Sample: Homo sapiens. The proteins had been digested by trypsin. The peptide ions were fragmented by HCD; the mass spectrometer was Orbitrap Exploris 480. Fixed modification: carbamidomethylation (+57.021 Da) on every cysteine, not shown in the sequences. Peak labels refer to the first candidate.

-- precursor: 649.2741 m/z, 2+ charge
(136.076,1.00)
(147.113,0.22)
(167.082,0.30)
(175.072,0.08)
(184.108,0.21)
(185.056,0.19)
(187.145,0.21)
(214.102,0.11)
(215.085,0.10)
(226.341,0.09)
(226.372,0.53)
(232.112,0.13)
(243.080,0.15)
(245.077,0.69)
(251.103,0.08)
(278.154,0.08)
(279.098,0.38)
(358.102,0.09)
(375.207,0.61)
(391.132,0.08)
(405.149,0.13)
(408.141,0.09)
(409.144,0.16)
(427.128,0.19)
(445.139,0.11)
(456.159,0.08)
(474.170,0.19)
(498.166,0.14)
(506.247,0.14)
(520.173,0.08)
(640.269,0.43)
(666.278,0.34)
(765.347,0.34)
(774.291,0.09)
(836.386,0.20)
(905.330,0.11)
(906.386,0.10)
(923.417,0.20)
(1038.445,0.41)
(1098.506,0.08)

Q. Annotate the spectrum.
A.
147.113,y1
232.112,a2
243.080,b2-NH3
278.154,y2
375.207,y3
445.139,b4-NH3
506.247,y4
520.173,CMPM internal
640.269,precursor-H2O²⁺
666.278,y5
765.347,y6
774.291,b7-H2O
836.386,y7
905.330,b8-H2O
906.386,y8-NH3
923.417,y8
1038.445,y9

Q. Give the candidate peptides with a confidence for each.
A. QMDSAVCMPMK
Reliability: confident, 99%

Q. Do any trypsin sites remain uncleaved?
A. No missed sites.

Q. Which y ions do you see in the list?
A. y1, y2, y3, y4, y5, y6, y7, y8 and y9.

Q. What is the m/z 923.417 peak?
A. m/z 923.417 is labelled y8, which refers to the last 8 residues (SAVCMPMK), charge 1+.